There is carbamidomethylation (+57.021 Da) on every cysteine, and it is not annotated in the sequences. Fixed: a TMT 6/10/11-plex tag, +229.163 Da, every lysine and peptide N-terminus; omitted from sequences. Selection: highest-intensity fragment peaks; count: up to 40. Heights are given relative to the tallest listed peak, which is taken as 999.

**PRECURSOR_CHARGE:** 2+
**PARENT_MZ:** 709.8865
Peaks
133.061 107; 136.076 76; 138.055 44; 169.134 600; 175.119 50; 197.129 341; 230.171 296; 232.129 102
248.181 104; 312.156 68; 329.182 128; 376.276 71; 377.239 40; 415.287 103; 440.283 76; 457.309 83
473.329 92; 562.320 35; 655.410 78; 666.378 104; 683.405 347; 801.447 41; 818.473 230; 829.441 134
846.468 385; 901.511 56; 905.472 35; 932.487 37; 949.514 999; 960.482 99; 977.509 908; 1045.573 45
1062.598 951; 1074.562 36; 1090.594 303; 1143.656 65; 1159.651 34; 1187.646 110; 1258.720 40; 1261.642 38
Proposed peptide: ARPEFM(+15.99)LPVN
Match confidence: very high, 98%
Modifications: oxidation on M6 | Theoretical neutral mass: 1417.7591 Da | Mass error: -0.4 ppm | Intensity explained: 64%
Assigned peaks:
y1	133.061
intact tag	230.171
y2	232.129
y3-17	312.156
y3	329.182
b2-17	440.283
b2	457.309
a4	655.410
b4-17	666.378
b4	683.405
a6	949.514
b6-17	960.482
b6	977.509
a7	1062.598
b7	1090.594
a8	1159.651
b8	1187.646

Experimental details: Conditions of this sample: organism: Eulimnogammarus verrucosus; material: whole body; mixed conditions: heat shock (24.6 °C, 24 h), control 6 °C before and after exposition, pooled reference. Peptides were produced with trypsin as the protease. These spectra were measured on Q Exactive. Charge deconvolution was applied to those fragments whose charge was readable.